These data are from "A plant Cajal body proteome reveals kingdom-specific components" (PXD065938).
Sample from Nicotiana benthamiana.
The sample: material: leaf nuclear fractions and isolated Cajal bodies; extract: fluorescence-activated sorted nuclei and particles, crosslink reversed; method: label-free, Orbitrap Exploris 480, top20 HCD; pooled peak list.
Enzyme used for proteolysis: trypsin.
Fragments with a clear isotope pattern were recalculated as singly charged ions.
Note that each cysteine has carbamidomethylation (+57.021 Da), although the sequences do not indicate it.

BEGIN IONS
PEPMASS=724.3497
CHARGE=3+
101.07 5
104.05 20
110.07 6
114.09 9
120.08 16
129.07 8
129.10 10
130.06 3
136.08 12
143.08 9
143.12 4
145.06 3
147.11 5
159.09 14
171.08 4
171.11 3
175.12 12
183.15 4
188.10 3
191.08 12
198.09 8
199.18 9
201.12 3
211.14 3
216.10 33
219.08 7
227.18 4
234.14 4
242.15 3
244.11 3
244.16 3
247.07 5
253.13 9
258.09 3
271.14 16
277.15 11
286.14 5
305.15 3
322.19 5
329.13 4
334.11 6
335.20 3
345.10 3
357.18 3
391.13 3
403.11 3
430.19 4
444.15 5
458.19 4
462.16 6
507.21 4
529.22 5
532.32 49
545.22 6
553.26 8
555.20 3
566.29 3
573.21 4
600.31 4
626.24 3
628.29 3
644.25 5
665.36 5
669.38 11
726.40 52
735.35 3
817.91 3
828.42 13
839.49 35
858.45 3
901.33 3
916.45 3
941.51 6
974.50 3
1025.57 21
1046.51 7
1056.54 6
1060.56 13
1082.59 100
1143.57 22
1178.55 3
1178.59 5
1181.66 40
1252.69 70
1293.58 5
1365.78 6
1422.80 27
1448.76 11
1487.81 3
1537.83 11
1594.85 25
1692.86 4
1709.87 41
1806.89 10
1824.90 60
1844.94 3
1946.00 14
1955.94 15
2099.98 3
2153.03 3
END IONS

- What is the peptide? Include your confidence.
  AGSMDN[Deamidated]GDGIAVGWLGHPIFR
Confidence in the match: very strong

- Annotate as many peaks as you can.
  m/z 175.12: y1 +R
m/z 322.19: y2 +F
m/z 532.32: y4 +PI
m/z 669.38: y5 +H
m/z 335.20: y5^2+
m/z 726.40: y6 +G
m/z 839.49: y7 +L
m/z 1025.57: y8 +W
m/z 1082.59: y9 +G
m/z 1181.66: y10 +V
m/z 1252.69: y11 +A
m/z 1365.78: y12 +I
m/z 1422.80: y13 +G
m/z 1537.83: y14 +D
m/z 1594.85: y15 +G
m/z 1709.87: y16 +N[Deamidated]
m/z 1824.90: y17 +D
m/z 1955.94: y18 +M
m/z 2099.98: y20 +GS
m/z 129.07: b2 +AG
m/z 216.10: b3 +S
m/z 462.16: b5 +MD
m/z 1692.86: y16-NH3
m/z 1806.89: y17-H2O
m/z 198.09: b3-H2O
m/z 329.13: b4-H2O
m/z 444.15: b5-H2O
m/z 901.33: b10-H2O
m/z 101.07: a2
m/z 188.10: a3
m/z 143.12: internal GI-CO
m/z 145.06: internal GS
m/z 171.11: internal GI
m/z 183.15: internal PI-CO
m/z 191.08: internal SM-CO
m/z 211.14: internal PI
m/z 219.08: internal SM
m/z 242.15: internal GIA
m/z 244.11: internal GW
m/z 247.07: internal MD
m/z 286.14: internal DGI
m/z 334.11: internal SMD
m/z 345.10: internal N[Deamidated]GDG
m/z 357.18: internal DGIA
m/z 391.13: internal GSMD
m/z 403.11: internal DN[Deamidated]GD
m/z 104.05: imm(M)
m/z 110.07: imm(H)
m/z 120.08: imm(F)
m/z 159.09: imm(W)